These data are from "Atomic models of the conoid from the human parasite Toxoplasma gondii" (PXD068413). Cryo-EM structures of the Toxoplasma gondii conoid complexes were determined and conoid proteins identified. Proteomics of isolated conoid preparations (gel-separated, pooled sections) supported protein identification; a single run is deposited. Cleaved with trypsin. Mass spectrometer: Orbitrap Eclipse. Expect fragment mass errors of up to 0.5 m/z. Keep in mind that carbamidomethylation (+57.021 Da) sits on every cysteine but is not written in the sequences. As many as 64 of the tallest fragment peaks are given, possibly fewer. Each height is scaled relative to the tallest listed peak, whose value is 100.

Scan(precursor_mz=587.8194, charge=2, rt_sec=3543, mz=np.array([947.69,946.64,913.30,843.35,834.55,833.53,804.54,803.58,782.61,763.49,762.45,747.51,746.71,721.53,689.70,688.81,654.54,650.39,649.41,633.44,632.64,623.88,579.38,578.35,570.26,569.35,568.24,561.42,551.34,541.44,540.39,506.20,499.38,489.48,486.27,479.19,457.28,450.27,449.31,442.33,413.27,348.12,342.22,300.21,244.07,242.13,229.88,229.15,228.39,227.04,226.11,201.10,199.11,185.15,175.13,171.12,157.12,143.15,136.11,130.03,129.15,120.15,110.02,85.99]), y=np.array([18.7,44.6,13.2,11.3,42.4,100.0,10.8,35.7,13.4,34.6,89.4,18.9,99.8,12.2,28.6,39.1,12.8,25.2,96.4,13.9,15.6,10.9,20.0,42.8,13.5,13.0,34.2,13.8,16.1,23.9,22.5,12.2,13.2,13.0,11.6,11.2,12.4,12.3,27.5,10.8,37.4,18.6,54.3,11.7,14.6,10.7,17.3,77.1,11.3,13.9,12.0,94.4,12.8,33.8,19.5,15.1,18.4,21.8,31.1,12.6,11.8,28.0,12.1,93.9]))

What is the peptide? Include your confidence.
1. DIIALAETGSGK	high

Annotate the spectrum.
85.99 -> L/I immonium; 129.15 -> y1-H2O+; 201.10 -> a2+; 229.15 -> b2+; 342.22 -> b3+; 348.12 -> y4+; 413.27 -> b4+; 449.31 -> y5+; 578.35 -> y6+; 649.41 -> y7+; 650.39 -> y7+ M+1; 762.45 -> y8+; 763.49 -> y8+ M+1; 833.53 -> y9+; 834.55 -> y9+ M+1; 946.64 -> y10+; 947.69 -> y10+ M+1

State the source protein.
DEAD/DEAH box helicase family protein (TGME49_279330, A0A125YT38), residues 90 to 101.

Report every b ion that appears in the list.
b2, b3 and b4.

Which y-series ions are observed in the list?
y4, y5, y6, y7, y8, y9 and y10.